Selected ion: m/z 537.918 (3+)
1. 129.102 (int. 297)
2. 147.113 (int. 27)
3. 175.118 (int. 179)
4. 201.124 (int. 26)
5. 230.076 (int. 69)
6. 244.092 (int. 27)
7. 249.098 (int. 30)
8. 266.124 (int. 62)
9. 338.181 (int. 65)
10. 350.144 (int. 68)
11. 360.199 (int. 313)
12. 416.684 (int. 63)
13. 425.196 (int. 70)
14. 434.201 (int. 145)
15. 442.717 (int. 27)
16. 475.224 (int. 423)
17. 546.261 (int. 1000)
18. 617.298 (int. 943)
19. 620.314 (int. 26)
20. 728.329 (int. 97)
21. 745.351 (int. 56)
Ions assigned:
| m/z | ion |
|---|---|
| 175.118 | y1 +R |
| 360.199 | y3 +NA |
| 475.224 | y4 +D |
| 546.261 | y5 +A |
| 617.298 | y6 +A |
| 745.351 | y7 +Q |
| 266.124 | b2 +QH |
| 434.201 | b8++ |
| 728.329 | y7-NH3 |
| 249.098 | b2-NH3 |
| 350.144 | b3-NH3 |
| 620.314 | b6-H2O |
| 425.196 | b8-H2O++ |
| 230.076 | internal ND |
| 244.092 | internal DQ |
Assignment: QHTLGTNDQAADNAR
Chance of being right: 99%
Molecular formula: C63H102N24O26
Theoretical neutral mass: 1610.7397 Da
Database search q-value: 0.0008
Precursor neutral mass: 1610.732 Da
Order taken from the database: Q1-H2, T3-D8, N13-A14

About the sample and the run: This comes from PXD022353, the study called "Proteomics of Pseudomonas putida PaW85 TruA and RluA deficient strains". Source species: Pseudomonas putida KT2440. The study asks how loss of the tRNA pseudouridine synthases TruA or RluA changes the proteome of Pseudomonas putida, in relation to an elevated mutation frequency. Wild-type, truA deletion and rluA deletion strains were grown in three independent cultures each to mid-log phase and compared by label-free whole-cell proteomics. Experimental condition: strain: PaW85 (KT2440 isogenic); material: whole cells; genotype: truA deletion; medium: M9 glucose + casamino acids; time: mid-log phase. Proteolysis was carried out with trypsin. Data acquired on LTQ Orbitrap XL.